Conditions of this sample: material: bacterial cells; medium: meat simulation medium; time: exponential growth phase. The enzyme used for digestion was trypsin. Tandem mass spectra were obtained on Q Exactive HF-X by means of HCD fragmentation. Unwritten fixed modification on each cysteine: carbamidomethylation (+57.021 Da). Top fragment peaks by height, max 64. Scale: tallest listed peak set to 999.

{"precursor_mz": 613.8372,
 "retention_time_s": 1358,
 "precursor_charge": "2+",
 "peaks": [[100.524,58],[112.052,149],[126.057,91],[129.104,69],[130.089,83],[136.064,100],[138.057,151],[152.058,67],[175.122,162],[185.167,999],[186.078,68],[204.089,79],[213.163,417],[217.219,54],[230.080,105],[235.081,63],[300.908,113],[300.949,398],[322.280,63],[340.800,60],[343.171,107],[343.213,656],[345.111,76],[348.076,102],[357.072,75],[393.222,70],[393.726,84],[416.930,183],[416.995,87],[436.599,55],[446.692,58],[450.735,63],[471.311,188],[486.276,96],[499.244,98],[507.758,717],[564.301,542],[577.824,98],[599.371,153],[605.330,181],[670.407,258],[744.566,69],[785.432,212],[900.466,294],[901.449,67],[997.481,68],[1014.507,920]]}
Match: VLNDDAQKPAR
Conf.: 99%
Lower-ranked matches: none found
Mods: none
Formula: C51H87N17O18
Monoisotopic mass: 1225.6415 Da
Bonds covered: 9 of 10
Assigned peaks:
  175.122 y1
  343.213 y3
  471.311 y4
  599.371 y5
  670.407 y6
  785.432 y7
  393.222 y7²⁺
  900.466 y8
  450.735 y8²⁺
  1014.507 y9
  507.758 y9²⁺
  564.301 y10²⁺
  213.163 b2
  997.481 y9-NH3
  499.244 y9-NH3²⁺
  185.167 a2
  230.080 internal ND
  345.111 internal NDD